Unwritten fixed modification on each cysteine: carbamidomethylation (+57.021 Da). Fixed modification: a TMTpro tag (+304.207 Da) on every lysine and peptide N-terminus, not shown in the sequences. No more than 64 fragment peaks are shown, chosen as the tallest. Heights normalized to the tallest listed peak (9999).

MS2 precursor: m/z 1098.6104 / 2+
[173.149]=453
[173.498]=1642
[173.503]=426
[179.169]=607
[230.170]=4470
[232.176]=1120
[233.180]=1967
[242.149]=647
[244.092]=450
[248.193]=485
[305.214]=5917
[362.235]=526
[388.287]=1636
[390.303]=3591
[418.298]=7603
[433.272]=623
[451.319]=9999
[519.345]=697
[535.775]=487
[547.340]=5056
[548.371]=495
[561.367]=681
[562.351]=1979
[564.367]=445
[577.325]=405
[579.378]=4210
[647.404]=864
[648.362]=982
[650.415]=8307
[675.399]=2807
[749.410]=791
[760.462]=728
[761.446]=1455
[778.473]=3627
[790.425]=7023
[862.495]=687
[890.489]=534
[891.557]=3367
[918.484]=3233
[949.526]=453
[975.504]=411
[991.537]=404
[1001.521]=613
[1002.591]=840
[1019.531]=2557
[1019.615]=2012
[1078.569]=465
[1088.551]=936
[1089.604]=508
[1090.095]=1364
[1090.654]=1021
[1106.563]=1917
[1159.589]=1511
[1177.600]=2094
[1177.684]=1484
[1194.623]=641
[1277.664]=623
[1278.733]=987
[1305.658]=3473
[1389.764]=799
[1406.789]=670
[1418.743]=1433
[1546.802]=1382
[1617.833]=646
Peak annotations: 451.319 (y1); 650.415 (y3); 418.298 (b1); 790.425 (b4); 305.214 (cleaved tag); 547.340 (b2); 579.378 (y2); 778.473 (y4); 390.303 (a1); 1305.658 (b9); 891.557 (y5); 918.484 (b5); 675.399 (b3); 1019.531 (b6); 1177.600 (b8); 1019.615 (y6); 562.351 (y2-NH3); 1106.563 (b7); 1159.589 (b8-H2O); 1177.684 (y8); 761.446 (y4-NH3); 1418.743 (b10); 1546.802 (b11); 1090.095 (parent-NH3^2+); 1090.654 (y7); 1278.733 (y9); 1088.551 (b7-H2O); 647.404 (a3); 1002.591 (y6-NH3); 1389.764 (y10-NH3); 760.462 (y4-H2O); 519.345 (a2); 561.367 (y2-H2O); 1406.789 (y10); 242.149 (internal QL); 1617.833 (b12); 1277.664 (a9); 1001.521 (b6-H2O); 890.489 (a5); 1089.604 (parent-H2O^2+); 1078.569 (a7); 244.092 (internal QD); 991.537 (a6)
Peptide matches:
- LEQDQTSAQLQAQK, probability 0.99
Mods: only the fixed ones | Precursor mass error: +0.9 ppm | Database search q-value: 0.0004 | Observed mass: 2195.206 Da

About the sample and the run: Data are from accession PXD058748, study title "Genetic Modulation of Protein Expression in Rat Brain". Sample origin: Rattus norvegicus. Peptides were produced with trypsin as the protease. Mass spectrometer: Orbitrap Fusion. Fragmentation method: HCD.